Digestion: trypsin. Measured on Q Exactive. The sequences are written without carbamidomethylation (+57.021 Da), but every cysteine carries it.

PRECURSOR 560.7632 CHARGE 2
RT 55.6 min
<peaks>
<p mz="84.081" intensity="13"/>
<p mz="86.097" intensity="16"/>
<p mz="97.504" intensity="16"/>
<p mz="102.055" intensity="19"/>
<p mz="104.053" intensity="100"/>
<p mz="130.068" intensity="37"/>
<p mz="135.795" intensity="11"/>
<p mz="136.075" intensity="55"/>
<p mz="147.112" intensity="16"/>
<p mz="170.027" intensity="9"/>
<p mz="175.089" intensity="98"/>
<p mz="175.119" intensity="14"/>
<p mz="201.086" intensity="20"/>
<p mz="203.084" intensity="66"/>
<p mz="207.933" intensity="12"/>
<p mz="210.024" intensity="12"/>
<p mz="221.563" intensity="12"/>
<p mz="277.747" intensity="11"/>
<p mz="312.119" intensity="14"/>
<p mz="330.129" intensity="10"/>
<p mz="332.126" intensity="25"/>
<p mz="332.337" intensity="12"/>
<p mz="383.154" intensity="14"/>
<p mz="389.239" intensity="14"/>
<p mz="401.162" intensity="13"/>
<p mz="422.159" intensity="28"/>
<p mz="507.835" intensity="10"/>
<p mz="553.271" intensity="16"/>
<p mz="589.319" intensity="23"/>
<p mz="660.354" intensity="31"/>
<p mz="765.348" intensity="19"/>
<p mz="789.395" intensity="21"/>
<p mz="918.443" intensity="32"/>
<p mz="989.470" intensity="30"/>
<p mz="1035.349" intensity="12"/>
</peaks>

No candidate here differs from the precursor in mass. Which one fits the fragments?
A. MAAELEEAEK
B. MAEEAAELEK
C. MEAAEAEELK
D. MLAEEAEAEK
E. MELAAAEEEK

MAEEAAELEK, labeled B. Number of matched b and y ions: 4 for A, 9 for B, 6 for C, 2 for D and 2 for E.

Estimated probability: 99%
Interpreted peaks: 84.081 is imm. K-NH3; 86.097 is imm. L/I; 102.055 is imm. E; 104.053 is imm. M; 147.112 is y(1); 175.089 is a(2); 201.086 is internal AE; 203.084 is b(2); 312.119 is internal AEE-H2O; 330.129 is internal AEE; 332.126 is b(3); 389.239 is y(3); 401.162 is internal AEEA; 589.319 is y(5); 660.354 is y(6); 789.395 is y(7); 918.443 is y(8); 989.470 is y(9)